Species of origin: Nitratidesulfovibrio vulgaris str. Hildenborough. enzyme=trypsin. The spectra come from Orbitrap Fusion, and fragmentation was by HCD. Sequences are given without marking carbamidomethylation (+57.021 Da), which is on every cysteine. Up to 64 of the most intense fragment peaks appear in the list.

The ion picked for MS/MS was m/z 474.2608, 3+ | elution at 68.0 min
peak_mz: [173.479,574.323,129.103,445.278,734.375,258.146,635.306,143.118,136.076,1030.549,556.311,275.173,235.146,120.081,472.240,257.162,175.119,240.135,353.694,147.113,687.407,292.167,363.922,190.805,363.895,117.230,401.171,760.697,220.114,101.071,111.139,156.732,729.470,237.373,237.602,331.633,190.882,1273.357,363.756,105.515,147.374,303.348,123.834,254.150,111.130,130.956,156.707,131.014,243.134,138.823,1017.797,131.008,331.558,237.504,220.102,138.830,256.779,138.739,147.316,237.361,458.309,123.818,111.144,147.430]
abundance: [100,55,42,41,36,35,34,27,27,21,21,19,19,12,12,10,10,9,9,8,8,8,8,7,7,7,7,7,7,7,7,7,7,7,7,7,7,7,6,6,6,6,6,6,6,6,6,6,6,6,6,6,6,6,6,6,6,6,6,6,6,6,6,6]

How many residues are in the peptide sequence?
12 residues in total.

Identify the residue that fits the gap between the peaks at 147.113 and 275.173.
The interval measures 128.060 and matches glutamine (Q), residue mass 128.059.

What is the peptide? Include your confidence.
VYKEDVIEGLQK
Chance of being right: 0.99

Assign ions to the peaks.
y5 574.323 | y1-H2O 129.103 | y4 445.278 | b6 734.375 | y2-NH3 258.146 | b5 635.306 | immonium Y 136.076 | y9 1030.549 | y5-H2O 556.311 | y2 275.173 | a2 235.146 | internal-KEDV 472.240 | y2-H2O 257.162 | y1 147.113 | y6 687.407 | immonium Q 101.071

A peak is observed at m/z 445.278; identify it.
The ion y4 gives the peak at m/z 445.278; it corresponds to the last 4 residues (GLQK), charge 1+.

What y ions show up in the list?
y1, y2, y4, y5, y6 and y9.

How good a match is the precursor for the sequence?
Calculated m/z: 474.2609; error: -0.3 ppm.